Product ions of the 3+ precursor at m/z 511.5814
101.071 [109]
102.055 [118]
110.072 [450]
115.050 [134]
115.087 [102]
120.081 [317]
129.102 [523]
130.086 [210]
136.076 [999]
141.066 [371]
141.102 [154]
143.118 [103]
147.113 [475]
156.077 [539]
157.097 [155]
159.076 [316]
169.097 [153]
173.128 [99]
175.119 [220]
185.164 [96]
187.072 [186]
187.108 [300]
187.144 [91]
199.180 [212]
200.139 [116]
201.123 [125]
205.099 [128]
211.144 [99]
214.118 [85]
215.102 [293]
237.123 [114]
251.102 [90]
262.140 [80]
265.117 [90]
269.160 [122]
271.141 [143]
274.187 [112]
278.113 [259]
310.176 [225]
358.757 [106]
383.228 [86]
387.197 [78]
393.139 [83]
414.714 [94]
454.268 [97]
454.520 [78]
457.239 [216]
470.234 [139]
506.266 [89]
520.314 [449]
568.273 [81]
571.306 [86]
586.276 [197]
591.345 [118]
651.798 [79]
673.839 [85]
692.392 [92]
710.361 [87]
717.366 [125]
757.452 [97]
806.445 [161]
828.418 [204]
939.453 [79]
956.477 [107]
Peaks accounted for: 156.077 y(1) | 269.160 y(2) | 457.239 y(4) | 586.276 y(5) | 828.418 y(6) | 414.714 y(6)^2 | 956.477 y(7) | 673.839 y(10)^2 | 187.072 b(2) | 568.273 y(5)-H2O | 939.453 y(7)-NH3 | 470.234 y(7)-NH3^2 | 159.076 a(2) | 393.139 internal DYN | 101.071 immonium Q | 102.055 immonium E | 110.072 immonium H | 136.076 immonium Y
Interpretation: ADYNIQK(gg)ESTLH, almost certain, 99%
Precursor error: -2.8 ppm; Bond coverage: 7 of 11; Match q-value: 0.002; Measured neutral mass: 1531.722 Da

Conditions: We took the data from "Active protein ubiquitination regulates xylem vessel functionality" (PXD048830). The sample comes from Arabidopsis thaliana. Sample conditions: material: seedling; treatment: dexamethasone (DEX); dose: 10 uM; time: 6 h; medium: Murashige and Skoog medium; extract: ubiquitin remnant (K-ε-GG) peptide immunoprecipitation. Peptides were generated by digestion with trypsin. Setup: Q Exactive Plus, HCD.